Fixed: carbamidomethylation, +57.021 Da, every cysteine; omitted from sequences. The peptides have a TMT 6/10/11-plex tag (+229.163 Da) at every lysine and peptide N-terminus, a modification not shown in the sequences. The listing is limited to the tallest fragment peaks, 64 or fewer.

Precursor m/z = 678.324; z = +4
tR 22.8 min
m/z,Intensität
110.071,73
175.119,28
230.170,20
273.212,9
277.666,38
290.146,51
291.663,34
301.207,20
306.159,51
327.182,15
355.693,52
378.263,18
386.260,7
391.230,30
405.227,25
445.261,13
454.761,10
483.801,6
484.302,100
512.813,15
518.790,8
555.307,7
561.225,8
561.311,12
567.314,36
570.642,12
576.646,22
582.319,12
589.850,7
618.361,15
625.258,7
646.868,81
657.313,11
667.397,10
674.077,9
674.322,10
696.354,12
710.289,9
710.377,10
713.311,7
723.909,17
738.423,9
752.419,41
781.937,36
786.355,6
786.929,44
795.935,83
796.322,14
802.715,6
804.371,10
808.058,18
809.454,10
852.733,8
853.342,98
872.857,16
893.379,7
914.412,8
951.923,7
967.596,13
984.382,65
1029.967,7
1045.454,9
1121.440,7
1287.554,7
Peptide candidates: {"QSHAGVVQYSHNQMQEHVDMR": "99%"}
Modified residues: only the fixed ones; Formula: C110[13C]4H177N36[15N]O36S2; Monoisotopic mass: 2709.2703 Da; Intensity explained: 27%; Backbone bonds with an ion: 14 of 20; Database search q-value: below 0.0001; Order not fixed by the main ion series: Q1-S2, Y9-H11, N12-Q13, H17-D19
Explained peaks:
- Imm-H, 110.071
- b5 2+, 355.693
- y2, 306.159
- b3 2+, 291.663
- y1, 175.119
- b6 2+, 405.227
- intact tag, 230.170
- b4 2+, 327.182
- b2, 445.261
- b3, 582.319
- y5, 657.313
- b5, 710.377
- b7 2+, 454.761
- y8, 1045.454
- b8 2+, 518.790
- y7, 914.412
- y10, 1287.554
- y14-NH3 2+, 893.379
- y6, 786.355

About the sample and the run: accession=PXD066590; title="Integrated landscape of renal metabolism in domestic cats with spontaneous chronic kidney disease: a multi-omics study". The biological material was derived from Felis catus. Recorded for this sample: material: kidney medulla. Enzyme used for proteolysis: trypsin. Source instrument: Orbitrap Fusion Lumos.